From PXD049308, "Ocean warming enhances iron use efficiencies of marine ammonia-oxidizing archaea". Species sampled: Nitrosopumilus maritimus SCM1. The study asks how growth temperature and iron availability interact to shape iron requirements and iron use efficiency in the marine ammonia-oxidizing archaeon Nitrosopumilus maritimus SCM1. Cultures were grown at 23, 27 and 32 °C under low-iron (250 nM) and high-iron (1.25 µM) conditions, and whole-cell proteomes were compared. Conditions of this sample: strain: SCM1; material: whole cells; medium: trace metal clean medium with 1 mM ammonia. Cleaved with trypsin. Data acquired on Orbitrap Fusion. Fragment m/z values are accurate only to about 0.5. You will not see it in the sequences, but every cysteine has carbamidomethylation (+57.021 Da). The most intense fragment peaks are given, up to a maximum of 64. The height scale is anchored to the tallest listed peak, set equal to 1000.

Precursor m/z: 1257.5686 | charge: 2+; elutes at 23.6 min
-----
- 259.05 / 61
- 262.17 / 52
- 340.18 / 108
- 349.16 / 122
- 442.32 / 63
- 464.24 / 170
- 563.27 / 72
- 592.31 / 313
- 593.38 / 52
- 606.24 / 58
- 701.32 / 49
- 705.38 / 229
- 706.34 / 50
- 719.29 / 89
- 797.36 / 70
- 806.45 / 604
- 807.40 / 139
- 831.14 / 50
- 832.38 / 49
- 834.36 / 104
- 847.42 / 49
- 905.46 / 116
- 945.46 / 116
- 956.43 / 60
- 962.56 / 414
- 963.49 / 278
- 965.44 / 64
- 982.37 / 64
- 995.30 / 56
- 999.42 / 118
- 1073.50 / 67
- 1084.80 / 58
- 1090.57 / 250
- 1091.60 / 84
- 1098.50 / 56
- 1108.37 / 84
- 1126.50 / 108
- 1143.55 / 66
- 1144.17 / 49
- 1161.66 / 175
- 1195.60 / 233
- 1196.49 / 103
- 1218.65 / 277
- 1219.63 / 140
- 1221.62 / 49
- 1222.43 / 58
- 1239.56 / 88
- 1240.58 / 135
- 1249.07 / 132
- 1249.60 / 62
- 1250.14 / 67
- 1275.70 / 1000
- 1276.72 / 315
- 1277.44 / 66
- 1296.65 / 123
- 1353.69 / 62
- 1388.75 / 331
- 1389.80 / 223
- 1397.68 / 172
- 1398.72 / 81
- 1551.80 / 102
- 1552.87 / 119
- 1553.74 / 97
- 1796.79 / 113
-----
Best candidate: LGSSDSGDDEYLGGAQGVTIQDSSR (near certain, 99%)
PTMs: none
Formula: C101H160N30O45
Calculated mass: 2513.1154 Da
Observed mass: 2513.123 Da
Stretches of unproven order: L1-D8, S24-R25
What each peak is:
| m/z | ion |
|---|---|
| 262.17 | y2 |
| 349.16 | y3 |
| 442.32 | b5-18 |
| 464.24 | y4 |
| 592.31 | y5 |
| 593.38 | y5 13C |
| 701.32 | b8-18 |
| 705.38 | y6 |
| 706.34 | y6 13C |
| 719.29 | b8 |
| 806.45 | y7 |
| 807.40 | y7 13C |
| 834.36 | b9 |
| 905.46 | y8 |
| 945.46 | y9-17 or b10-18 |
| 962.56 | y9 |
| 1073.50 | y10-17 |
| 1090.57 | y10 |
| 1091.60 | y10 13C |
| 1098.50 | a11 |
| 1108.37 | b11-18 |
| 1126.50 | b11 |
| 1143.55 | y11-18 |
| 1161.66 | y11 |
| 1218.65 | y12 |
| 1219.63 | y12 13C |
| 1221.62 | b12-18 |
| 1239.56 | b12 |
| 1275.70 | y13 |
| 1276.72 | y13 13C |
| 1296.65 | b13 |
| 1353.69 | b14 |
| 1388.75 | y14 |
| 1389.80 | y14 13C |
| 1551.80 | y15 |